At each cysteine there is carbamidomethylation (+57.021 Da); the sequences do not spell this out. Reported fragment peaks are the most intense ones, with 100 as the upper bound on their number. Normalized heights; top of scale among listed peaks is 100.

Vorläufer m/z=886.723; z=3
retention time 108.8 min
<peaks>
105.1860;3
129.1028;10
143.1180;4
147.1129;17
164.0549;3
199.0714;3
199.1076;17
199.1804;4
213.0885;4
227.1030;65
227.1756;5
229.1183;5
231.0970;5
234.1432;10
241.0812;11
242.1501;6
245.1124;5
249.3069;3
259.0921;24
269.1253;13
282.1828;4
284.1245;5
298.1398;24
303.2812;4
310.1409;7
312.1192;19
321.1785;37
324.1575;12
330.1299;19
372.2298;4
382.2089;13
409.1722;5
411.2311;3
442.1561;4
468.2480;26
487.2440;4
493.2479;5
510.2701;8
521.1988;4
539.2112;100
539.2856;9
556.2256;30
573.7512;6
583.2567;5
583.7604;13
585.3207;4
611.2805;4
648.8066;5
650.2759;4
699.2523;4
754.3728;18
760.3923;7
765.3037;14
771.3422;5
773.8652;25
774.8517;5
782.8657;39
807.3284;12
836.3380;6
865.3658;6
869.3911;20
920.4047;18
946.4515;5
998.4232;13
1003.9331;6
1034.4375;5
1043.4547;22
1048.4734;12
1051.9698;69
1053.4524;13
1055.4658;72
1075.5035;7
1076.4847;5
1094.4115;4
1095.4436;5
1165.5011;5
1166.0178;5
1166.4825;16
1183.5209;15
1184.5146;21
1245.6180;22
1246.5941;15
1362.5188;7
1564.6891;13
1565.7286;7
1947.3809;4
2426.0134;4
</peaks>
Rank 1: EEAPEPPDGGDPGNLQGEDSQAFSSK
How sure: 0.99
PTMs: none
Formula: C110H164N30O47
Theoretical neutral mass: 2657.1365 Da
Source protein: Transforming acidic coiled-coil-containing protein 2 (TACC2, O95359)
Protein's organism: Homo sapiens
Measured neutral mass: 2657.147 Da
Identified fragments:
- y1, 147.1129
- y2, 234.1432
- y3, 321.1785
- y4, 468.2480
- y5, 539.2856
- y7, 754.3728
- y8, 869.3911
- y10, 1055.4658
- y11, 1183.5209
- y12 2+, 648.8066
- y15 2+, 782.8657
- y21 2+, 1051.9698
- b2, 259.0921
- b3, 330.1299
- b5, 556.2256
- b8, 865.3658
- b11, 1094.4115
- y1-H2O, 129.1028
- y11-H2O, 1165.5011
- y11-NH3, 1166.4825
- y11-H2O 2+, 583.2567
- y11-NH3 2+, 583.7604
- y15-H2O 2+, 773.8652
- y21-NH3 2+, 1043.4547
- b2-H2O, 241.0812
- b3-H2O, 312.1192
- b4-H2O, 409.1722
- a2, 231.0970
- int. PE-CO, 199.1076
- int. PD, 213.0885
- int. PE, 227.1030
- int. LQ, 242.1501
- int. PGN, 269.1253
- int. EAP, 298.1398
- int. PPD, 310.1409
- int. PEP, 324.1575
- int. PGNL, 382.2089
- int. PDGGD, 442.1561
- int. PGNLQ, 510.2701
- int. PPDGGD, 539.2112
- y11 isotope, 1184.5146

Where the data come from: The material is from Homo sapiens. Sample conditions: material: colorectal tissue, microdissected cells (FFPE); clinical group: adenoma. Digestion: trypsin. Fragmented by HCD.